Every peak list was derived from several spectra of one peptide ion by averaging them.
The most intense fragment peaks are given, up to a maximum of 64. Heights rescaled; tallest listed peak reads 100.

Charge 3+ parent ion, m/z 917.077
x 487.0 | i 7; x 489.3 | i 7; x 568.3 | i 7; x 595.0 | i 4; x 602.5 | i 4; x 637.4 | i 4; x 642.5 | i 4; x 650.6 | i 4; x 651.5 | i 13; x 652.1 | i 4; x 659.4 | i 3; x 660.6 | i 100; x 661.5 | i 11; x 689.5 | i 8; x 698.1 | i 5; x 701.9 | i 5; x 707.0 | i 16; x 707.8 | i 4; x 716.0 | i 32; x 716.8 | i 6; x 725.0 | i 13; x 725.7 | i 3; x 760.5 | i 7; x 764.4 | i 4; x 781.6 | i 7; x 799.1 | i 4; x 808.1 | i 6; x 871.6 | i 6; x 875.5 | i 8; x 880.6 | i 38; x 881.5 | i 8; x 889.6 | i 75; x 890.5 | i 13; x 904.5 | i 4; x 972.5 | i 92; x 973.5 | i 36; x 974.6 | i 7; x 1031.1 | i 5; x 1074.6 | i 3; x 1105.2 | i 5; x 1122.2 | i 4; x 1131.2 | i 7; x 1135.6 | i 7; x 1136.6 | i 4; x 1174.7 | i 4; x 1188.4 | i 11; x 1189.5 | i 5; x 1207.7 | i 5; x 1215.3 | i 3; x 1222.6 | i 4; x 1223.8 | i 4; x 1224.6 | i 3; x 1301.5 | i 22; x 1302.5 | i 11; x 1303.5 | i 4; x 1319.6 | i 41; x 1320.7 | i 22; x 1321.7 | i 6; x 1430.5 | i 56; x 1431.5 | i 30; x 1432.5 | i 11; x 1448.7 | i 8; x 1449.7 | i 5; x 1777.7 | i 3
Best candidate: TSDQC(cam)HSEGWIEPSYPDASLSVQR
Confidence in the match: very high
Next best: none close
Modifications: carbamidomethylation on C5
Explained intensity: 82%
Species: Gallus gallus
Stretches of unproven order: T1-W10, V22-R24
Ions assigned:
y4: 489.3
y5: 602.5
y6: 689.5
y7: 760.5
y8: 875.5
y9: 972.5
y10: 1135.6
y10 2+: 568.3
y11: 1222.6
y12: 1319.6
y12 2+: 660.6
y13: 1448.7
y13 2+: 725.0
y14 2+: 781.6
b10: 1188.4
b11: 1301.5
b12: 1430.5
b12 2+: 716.0
b13 2+: 764.4
b15: 1777.7
b15 2+: 889.6
b18 2+: 1031.1
b19 2+: 1074.6
b20 2+: 1131.2
b21 2+: 1174.7
b12-H2O 2+: 707.0
b15-H2O 2+: 880.6
b11 2+ or y12-H2O 2+: 651.5
y9 iso1: 973.5
y10 iso1: 1136.6
b10 iso1: 1189.5
b11 iso1: 1302.5
y12 iso1: 1320.7
b12 iso1: 1431.5
y13 iso1: 1449.7

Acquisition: Organism of origin: Gallus gallus. The experiment used CID for fragmentation. Fragment masses are of low resolution, good to about 0.5 m/z.